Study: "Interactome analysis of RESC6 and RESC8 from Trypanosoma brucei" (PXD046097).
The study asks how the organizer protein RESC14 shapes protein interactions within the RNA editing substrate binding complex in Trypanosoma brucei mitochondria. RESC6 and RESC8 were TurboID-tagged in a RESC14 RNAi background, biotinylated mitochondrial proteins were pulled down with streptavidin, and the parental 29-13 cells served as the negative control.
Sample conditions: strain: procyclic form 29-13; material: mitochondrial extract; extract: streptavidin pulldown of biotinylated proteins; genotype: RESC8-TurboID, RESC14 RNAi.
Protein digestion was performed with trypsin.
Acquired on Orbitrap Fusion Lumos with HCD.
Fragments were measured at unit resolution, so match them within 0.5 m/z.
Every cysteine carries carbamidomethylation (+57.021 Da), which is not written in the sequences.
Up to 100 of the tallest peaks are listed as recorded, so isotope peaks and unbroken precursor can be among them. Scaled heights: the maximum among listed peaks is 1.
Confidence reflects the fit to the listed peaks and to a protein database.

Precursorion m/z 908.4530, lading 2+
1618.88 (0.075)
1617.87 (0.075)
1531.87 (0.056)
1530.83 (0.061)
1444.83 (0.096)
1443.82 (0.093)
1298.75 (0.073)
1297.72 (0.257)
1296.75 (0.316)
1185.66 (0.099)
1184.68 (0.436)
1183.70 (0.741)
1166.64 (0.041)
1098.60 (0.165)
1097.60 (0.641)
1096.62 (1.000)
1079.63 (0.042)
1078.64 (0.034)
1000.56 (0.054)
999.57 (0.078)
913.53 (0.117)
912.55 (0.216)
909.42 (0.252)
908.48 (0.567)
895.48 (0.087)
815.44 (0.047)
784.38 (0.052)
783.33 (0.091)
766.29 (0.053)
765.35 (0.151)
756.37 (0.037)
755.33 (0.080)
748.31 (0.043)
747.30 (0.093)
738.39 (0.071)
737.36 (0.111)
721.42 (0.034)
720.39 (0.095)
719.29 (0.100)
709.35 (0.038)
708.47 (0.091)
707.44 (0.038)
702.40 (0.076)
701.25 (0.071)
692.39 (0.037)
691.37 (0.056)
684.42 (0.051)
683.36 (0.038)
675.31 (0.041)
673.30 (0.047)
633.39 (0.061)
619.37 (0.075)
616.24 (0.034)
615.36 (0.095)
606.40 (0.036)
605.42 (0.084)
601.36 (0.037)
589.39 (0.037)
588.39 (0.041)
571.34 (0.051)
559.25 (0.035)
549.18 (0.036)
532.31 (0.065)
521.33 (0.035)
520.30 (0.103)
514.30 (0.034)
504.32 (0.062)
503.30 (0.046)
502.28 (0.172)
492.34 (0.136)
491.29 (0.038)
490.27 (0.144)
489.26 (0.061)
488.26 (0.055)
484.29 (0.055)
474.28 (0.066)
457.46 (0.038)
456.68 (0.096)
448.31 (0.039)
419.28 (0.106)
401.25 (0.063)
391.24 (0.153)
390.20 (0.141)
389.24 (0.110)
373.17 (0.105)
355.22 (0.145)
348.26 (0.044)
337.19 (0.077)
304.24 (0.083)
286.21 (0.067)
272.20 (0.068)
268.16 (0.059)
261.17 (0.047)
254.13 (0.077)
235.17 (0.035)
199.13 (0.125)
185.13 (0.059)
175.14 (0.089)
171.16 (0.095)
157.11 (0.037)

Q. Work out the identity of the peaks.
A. [(157.11, "y1-18"), (171.16, "a2"), (175.14, "y1"), (199.13, "b2"), (268.16, "b3-18"), (304.24, "y2"), (355.22, "b4-18"), (373.17, "b4"), (490.27, "y3"), (491.29, "y3 iso1"), (492.34, "a5"), (502.28, "b5-18"), (520.30, "b5"), (521.33, "b5 iso1"), (601.36, "y4-18"), (605.42, "a6"), (615.36, "b6-18"), (616.24, "b6-18 iso1"), (619.37, "y4"), (633.39, "b6"), (702.40, "b7-18"), (720.39, "b7"), (721.42, "b7 iso1"), (815.44, "y6"), (895.48, "y7-17"), (912.55, "y7"), (913.53, "y7 iso1"), (999.57, "y8"), (1000.56, "y8 iso1"), (1078.64, "y9-18"), (1079.63, "y9-17"), (1096.62, "y9"), (1097.60, "y9 iso1"), (1098.60, "b11"), (1166.64, "y10-17"), (1183.70, "y10"), (1184.68, "y10 iso1"), (1296.75, "y11"), (1297.72, "y11 iso1"), (1443.82, "y12"), (1444.83, "y12 iso1"), (1530.83, "y13"), (1531.87, "y13 iso1"), (1617.87, "y14"), (1618.88, "y14 iso1")]

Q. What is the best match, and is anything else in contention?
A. TPSSFLSPSPPVEWER - 0.99

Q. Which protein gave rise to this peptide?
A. Uncharacterized protein (Tb07.27E10.630, Q57ZF7), residues 115 to 130.

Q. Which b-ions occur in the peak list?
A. b2, b4, b5, b6, b7 and b11.